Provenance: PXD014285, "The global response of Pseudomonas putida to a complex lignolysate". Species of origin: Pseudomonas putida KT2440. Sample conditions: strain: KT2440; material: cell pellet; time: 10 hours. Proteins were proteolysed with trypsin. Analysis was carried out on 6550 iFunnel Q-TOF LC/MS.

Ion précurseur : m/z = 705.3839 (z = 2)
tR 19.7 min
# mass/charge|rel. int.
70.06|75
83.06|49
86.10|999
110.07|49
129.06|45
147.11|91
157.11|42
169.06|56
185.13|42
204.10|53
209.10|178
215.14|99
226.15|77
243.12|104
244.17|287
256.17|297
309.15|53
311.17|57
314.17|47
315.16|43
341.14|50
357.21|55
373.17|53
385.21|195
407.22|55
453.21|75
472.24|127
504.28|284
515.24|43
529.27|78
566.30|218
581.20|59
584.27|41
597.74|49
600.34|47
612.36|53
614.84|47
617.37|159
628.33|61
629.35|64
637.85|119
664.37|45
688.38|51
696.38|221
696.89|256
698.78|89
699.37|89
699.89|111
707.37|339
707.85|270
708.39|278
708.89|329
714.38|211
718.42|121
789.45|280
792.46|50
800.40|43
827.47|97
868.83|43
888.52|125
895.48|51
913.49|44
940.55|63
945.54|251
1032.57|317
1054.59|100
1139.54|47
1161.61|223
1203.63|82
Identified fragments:
m/z 147.11: y1
m/z 244.17: y2
m/z 714.38: y6
m/z 827.47: y7
m/z 940.55: y8
m/z 1054.59: y9
m/z 226.15: y2-H2O
m/z 584.27: y5-NH3
m/z 169.06: b2-NH3
m/z 453.21: b5-NH3
m/z 566.30: b6-NH3
m/z 792.46: b8-NH3
m/z 696.38: precursor-H2O 2+
m/z 696.89: precursor-NH3 2+
m/z 70.06: immonium P
m/z 86.10: immonium L/I
ID: QGGINLILNNEPK, probability 99%
PTMs: none | Theoretical neutral mass: 1408.7674 Da | Bond coverage: 6 of 12 | Species: Pseudomonas putida | Precursor neutral mass: 1408.753 Da | Order not fixed by the main ion series: Q1-I4, L8-E11